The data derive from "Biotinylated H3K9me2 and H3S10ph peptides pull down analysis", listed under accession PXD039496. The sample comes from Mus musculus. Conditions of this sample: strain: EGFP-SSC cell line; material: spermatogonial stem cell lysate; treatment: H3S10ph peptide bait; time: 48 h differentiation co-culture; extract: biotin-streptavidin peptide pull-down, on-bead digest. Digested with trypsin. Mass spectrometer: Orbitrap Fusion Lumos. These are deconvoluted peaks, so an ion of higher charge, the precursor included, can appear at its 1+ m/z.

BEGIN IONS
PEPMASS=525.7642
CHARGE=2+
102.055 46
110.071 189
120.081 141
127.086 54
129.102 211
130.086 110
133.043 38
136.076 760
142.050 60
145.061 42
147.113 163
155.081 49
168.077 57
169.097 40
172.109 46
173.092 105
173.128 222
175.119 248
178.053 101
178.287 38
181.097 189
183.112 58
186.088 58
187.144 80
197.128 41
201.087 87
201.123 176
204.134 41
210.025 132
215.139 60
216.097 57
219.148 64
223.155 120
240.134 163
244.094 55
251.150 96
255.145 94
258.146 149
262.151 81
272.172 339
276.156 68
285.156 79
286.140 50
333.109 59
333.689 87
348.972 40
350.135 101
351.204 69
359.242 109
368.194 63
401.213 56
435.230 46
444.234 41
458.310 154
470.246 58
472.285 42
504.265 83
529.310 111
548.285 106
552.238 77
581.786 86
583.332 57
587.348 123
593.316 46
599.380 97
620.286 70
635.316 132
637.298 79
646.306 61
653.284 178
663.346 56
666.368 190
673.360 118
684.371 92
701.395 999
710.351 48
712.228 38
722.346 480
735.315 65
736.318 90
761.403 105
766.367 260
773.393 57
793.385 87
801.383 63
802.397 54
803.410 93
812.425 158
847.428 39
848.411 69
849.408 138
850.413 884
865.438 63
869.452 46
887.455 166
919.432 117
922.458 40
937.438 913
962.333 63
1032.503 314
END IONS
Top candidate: ISGASSFEPR, very high, 99%
Monoisotopic mass: 1049.5142 Da
Precursor mass error: -0.3 ppm
Share of listed intensity explained: 34%
Source protein: ATP-dependent RNA helicase DDX50 (Ddx50, Q99MJ9)
Location: 566-575
Species: Mus musculus
Termini: one end was not made by the enzyme
Residues whose order the peaks leave open: none
Ion assignments: {"937.438": "y9", "850.413": "y8", "722.346": "y6", "272.172": "y2", "175.119": "y1", "173.128": "a2", "201.123": "b2", "240.134": "b3-H2O", "258.146": "b3", "120.081": "immonium F", "635.316": "y5", "919.432": "y9-H2O", "548.285": "y4", "255.145": "y2-NH3", "793.385": "y7", "183.112": "b2-H2O", "216.097": "internal SGA", "401.213": "y3", "102.055": "immonium E"}